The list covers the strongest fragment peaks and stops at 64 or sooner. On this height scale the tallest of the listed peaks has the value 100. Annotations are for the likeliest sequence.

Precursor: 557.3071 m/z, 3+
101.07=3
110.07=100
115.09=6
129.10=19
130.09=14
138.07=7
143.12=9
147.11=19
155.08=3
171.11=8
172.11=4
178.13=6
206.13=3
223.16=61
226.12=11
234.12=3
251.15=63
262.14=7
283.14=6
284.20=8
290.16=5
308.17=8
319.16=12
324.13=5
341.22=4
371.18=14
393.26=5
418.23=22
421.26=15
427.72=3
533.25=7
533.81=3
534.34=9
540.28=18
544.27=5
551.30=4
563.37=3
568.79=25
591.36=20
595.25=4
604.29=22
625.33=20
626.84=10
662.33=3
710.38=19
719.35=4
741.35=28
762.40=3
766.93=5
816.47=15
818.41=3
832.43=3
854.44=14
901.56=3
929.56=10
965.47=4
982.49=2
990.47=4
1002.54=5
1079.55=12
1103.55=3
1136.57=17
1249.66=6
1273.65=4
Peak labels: y1 at 147.11; y2 at 262.14; y3 at 319.16; y4 at 418.23; y5 at 533.25; y6 at 604.29; y7 at 741.35; y7^2+ at 371.18; y8 at 854.44; y8^2+ at 427.72; y9 at 982.49; y10 at 1079.55; y10^2+ at 540.28; y11 at 1136.57; y11^2+ at 568.79; y12 at 1249.66; y12^2+ at 625.33; y14^2+ at 710.38; y15^2+ at 766.93; b2 at 251.15; b3 at 308.17; b4 at 421.26; b5 at 534.34; b6 at 591.36; b8 at 816.47; b9 at 929.56; b10^2+ at 533.81; b12^2+ at 626.84; b15^2+ at 762.40; y1-18 at 129.10; y1-17 at 130.09; y9-17 at 965.47; b3-18 at 290.16; a2 at 223.16; a4 at 393.26; a6 at 563.37; a9 at 901.56; parent-18^3+ at 551.30; internal LG-28 at 143.12; internal GP at 155.08; internal LG at 171.11; internal PQ at 226.12; internal GPQ at 283.14; internal LGI at 284.20; internal HAD at 324.13; internal GILG at 341.22; internal PQLHAD at 662.33; immonium Q at 101.07; immonium H at 110.07
Proposed sequence: HLGILGPQLHADVGDK
Confidence: 99%
Mods: none | Formula: C74H120N22O22 | Monoisotopic mass: 1668.8948 Da | Explained intensity: 92% | Bond coverage: 15 of 15 | Source protein: Ceruloplasmin (CP, P00450) | Organism: Homo sapiens | Neutral mass: 1668.899 Da

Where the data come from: This sample is of Homo sapiens origin. Sample conditions: material: blood plasma. Fragmentation used: HCD.